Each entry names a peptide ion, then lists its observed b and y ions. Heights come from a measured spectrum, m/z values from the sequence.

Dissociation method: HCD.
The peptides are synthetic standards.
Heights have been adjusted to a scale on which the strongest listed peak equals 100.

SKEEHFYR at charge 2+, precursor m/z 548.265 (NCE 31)
175.12 15 y1
216.13 26 b2
311.66 2 y4++
338.18 10 y2
345.18 16 b3
440.70 12 y6++
474.22 3 b4
485.25 22 y3
504.75 23 y7++
611.28 4 b5
622.31 35 y4
751.35 48 y5
880.39 100 y6
921.41 4 b7

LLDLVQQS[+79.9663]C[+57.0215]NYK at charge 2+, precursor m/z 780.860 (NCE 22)
147.11 14 y1
227.18 28 b2
342.20 92 b3
455.29 49 b4
554.35 70 b5
584.25 14 y4
610.26 12 y9++
667.78 39 y10++
682.41 60 b6
724.32 33 y11++
751.25 39 y5
810.47 30 b7
879.31 43 y6
1007.37 95 y7
1106.43 100 y8
1219.52 30 y9
1334.54 34 y10
1414.61 16 b11

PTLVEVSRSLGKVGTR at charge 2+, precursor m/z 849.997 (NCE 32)
175.12 100 y1
199.11 37 b2
312.19 50 b3
333.19 21 y3
411.26 21 b4
432.26 16 y4
540.30 41 b5
580.35 98 y11++
617.37 22 y6
634.37 15 b12++
639.37 13 b6
683.91 28 b13++
712.42 10 b14++
730.46 21 y7
750.95 15 y14++
762.94 10 b15++
801.47 14 y15++
817.49 51 y8
882.50 23 b8
1267.74 21 b12
1366.81 11 b13
1524.87 18 b15

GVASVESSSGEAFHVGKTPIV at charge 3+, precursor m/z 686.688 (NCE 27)
157.10 33 b2
228.13 20 b3
231.17 1 y2
315.17 17 b4
328.22 27 y3
414.23 6 b5
425.76 2 y8++
429.27 6 y4
499.30 1 y9++
534.81 2 y10++
543.28 2 b6
557.37 2 y5
599.33 2 y11++
614.39 12 y6
627.85 12 y12++
671.36 17 y13++
713.46 6 y7
714.88 20 y14++
758.39 60 y15++
822.92 100 y16++
850.51 7 y8
872.45 32 y17++
915.97 31 y18++
951.48 27 y19++
970.99 4 b20++
997.58 4 y9
1068.62 3 y10
1254.68 2 y12
1341.72 1 y13

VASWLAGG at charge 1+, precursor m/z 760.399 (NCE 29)
171.11 6 b2
204.10 4 y3
258.14 26 b3
317.18 27 y4
444.22 43 b4
503.26 21 y5
557.31 100 b5
590.29 19 y6
628.35 86 b6
685.37 22 b7

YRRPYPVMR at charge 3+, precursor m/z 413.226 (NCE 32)
175.12 44 y1
203.12 4 y3++
238.64 24 b3++
251.64 20 y4++
287.17 2 b4++
306.16 18 y2
320.17 4 b2
368.70 16 b5++
381.70 1 y6++
405.23 26 y3
417.22 13 b6++
459.75 14 y7++
466.76 28 b7++
476.27 6 b3
502.28 100 y4
532.28 12 b8++
665.34 5 y5
762.40 22 y6
932.51 2 b7